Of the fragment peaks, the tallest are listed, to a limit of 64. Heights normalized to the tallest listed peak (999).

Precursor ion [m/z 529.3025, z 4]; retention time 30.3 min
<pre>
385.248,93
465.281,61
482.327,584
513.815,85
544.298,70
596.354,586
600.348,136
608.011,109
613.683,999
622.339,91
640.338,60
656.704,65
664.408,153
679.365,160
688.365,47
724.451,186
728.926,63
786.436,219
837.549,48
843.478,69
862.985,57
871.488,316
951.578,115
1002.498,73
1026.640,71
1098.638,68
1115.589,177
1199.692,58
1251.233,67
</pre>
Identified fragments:
y4-NH3 465.281
y5 596.354
y10²⁺ 600.348
y16³⁺ 613.683
b6-H2O 640.338
y11²⁺ 664.408
y6 724.451
y12²⁺ 728.926
y13²⁺ 786.436
y15-NH3²⁺ 862.985
y15²⁺ 871.488
y8 951.578
y9 1098.638
y10 1199.692
Putative peptide: FKPGIDEKTFNLKNPPLR
Est. probability: 0.99
Also possible: -
Modified residues: none
Monoisotopic mass: 2113.1684 Da
Precursor error: +5.9 ppm
Explained intensity: 63%
Backbone bonds with an ion: 10 of 17
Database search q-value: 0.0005
Neutral mass: 2113.181 Da

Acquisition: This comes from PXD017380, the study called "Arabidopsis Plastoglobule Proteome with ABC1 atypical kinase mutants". Source species: Arabidopsis thaliana. Digested with trypsin. The experiment used Q Exactive as its mass spectrometer.